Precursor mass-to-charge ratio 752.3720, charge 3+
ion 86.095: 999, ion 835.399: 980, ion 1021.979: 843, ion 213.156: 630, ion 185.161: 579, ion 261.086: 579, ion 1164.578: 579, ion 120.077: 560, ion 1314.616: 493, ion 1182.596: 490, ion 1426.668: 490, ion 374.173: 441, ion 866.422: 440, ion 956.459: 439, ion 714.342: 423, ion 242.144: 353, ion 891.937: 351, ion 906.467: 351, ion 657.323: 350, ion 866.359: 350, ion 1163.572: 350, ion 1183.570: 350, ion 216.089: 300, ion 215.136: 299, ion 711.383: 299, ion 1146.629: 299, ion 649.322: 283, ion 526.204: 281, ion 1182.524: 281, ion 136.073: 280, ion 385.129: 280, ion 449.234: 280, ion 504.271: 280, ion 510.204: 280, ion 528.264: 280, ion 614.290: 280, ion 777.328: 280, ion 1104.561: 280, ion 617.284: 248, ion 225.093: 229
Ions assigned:
ion	m/z
y7	906.467
y10^2 +MFE	657.323
y13^2 +QDL	835.399
y14^2 +I	891.937
y15^2 +E	956.459
y16^2 +M	1021.979
b2 +VL	213.156
y9-H2O	1164.578
a2	185.161
internal LME	374.173
immonium L/I	86.095
Candidate sequences:
  VLMEIQDLMFEEMRETLK [very likely]
Mods: none
Formula: C98H163N23O31S3
Calculated mass: 2254.1047 Da
Mass error: -4.7 ppm
Explained intensity: 40%
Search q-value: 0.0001
Source protein: LINE-1 type transposase domain-containing protein 1 (L1TD1, Q5T7N2)
Taxon: Homo sapiens
Order taken from the database: V1-L2, Q6-L8, M9-E11, E12-K18

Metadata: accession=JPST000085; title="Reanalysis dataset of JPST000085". Material from Homo sapiens was analysed. Sample details: strain: 585A1 induced pluripotent stem cell line; material: cells. Proteins were subjected to digestion with trypsin. Analysis was carried out on TripleTOF 5600.